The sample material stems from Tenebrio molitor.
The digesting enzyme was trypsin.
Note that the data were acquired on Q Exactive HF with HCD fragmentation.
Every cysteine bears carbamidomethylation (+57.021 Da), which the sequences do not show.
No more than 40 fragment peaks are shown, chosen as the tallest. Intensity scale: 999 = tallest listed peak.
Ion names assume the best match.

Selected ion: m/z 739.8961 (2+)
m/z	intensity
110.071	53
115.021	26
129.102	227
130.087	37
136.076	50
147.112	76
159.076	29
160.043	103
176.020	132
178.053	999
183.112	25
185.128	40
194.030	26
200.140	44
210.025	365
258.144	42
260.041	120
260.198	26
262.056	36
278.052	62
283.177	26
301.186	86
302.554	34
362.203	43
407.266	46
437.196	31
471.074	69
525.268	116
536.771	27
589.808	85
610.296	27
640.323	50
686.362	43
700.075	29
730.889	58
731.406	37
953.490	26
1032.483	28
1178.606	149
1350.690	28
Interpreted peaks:
147.112: y_1 +K
260.198: y_2 +L
407.266: y_3 +F
953.490: y_8
1178.606: y_10 +PQ
589.808: y_10^2+
640.323: y_11^2+ +T
1350.690: y_12 +A
200.140: b_2 +KA
301.186: b_3 +T
536.771: b_10^2+
610.296: b_11^2+ +F
129.102: y_1-H2O
130.087: y_1-NH3
183.112: b_2-NH3
283.177: b_3-H2O
730.889: prec-H2O^2+
Candidate sequences:
  KATPQESSKDFLK | almost certain, 99%
Chemical formula: C65H107N17O22 | Calculated monoisotopic mass: 1477.7777 Da | Bonds covered: 7 of 12 | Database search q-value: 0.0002 | Protein match: 12 kDa hemolymph protein c (Q7YWD6) | Residues: 107-119 | Protein's organism: Tenebrio molitor | Neutral mass: 1477.778 Da